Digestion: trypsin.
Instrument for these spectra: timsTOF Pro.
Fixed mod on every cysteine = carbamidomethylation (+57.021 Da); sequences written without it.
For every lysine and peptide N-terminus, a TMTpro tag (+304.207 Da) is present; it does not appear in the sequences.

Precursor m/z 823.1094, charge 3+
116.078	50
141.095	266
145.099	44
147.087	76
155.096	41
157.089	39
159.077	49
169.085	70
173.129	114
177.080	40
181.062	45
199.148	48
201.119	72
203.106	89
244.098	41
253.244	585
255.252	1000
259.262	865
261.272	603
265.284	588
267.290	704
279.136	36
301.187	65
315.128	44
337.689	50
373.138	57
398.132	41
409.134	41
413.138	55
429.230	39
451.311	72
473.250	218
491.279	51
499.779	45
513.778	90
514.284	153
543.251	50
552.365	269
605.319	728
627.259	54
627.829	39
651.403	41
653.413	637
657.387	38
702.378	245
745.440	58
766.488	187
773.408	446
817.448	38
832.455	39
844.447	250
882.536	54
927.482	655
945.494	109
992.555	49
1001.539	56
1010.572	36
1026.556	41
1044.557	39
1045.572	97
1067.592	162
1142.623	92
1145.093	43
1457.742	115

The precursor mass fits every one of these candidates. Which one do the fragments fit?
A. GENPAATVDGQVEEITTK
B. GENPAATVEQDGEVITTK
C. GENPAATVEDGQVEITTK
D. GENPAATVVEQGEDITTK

D, that is, GENPAATVVEQGEDITTK.

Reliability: 99%
Peak identities: 605.319 -> b3; 927.482 -> b7-H2O; 653.413 -> y3; 773.408 -> b5; 552.365 -> y2; 844.447 -> b6; 702.378 -> b4; 766.488 -> y4; 1067.592 -> y7; 1457.742 -> b12; 945.494 -> b7; 451.311 -> y1; 491.279 -> b2; 992.555 -> y6-H2O; 315.128 -> EQG internal; 1026.556 -> b8-H2O; 1044.557 -> b8; 429.230 -> TVVE internal; 817.448 -> prec-NH3+++; 1010.572 -> y6